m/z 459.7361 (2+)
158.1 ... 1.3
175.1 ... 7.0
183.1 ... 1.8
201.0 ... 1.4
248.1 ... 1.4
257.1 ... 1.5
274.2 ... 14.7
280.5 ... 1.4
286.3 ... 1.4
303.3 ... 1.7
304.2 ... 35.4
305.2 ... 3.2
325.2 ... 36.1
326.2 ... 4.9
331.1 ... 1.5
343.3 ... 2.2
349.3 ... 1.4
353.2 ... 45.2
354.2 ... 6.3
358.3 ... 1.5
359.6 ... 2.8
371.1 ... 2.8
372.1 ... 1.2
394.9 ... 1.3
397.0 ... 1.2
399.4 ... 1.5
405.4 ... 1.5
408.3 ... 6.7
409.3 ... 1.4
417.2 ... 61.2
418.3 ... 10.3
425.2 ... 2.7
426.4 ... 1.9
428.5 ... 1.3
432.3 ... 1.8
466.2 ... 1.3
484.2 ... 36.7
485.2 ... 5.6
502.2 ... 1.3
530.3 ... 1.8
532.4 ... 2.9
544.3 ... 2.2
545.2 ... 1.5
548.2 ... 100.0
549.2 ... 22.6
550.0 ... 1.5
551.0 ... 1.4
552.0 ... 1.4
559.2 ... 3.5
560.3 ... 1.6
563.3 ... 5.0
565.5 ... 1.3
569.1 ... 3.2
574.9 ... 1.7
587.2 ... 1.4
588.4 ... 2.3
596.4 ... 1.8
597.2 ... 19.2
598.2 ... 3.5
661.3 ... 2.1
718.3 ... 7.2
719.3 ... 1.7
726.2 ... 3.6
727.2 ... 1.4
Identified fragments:
175.1  y1 +R
304.2  y2 +E
417.2  y3 +L
548.2  y4 +M
661.3  y5 +L
359.6  y6^2+ +G
371.1  b4
353.2  b4-H2O
484.2  b5-H2O
597.2  b6-H2O
343.3  a4
354.2  b4-H2O iso1
418.3  y3 iso1
549.2  y4 iso1
598.2  b6-H2O iso1
Assignment: EAGLMLER (secure)
Mods: none
Mass error: -7.0 ppm
Bond coverage: 6 of 7
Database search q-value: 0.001
Protein: Urease accessory protein UreE (ureE, Q88J03)

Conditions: Taxonomy: Pseudomonas putida KT2440. The sample: strain: KT2440; material: soluble cell lysate, Ni-Sepharose eluate; treatment: His6-PhaF bait pull-down; medium: M63 nitrogen-limited minimal medium with 15 mM sodium octanoate; time: 24 hours; extract: Ni-Sepharose affinity elution. The sample was digested using trypsin. The instrument was LTQ Orbitrap Velos, and the fragmentation method was CID. Fragment m/z values are accurate only to about 0.5.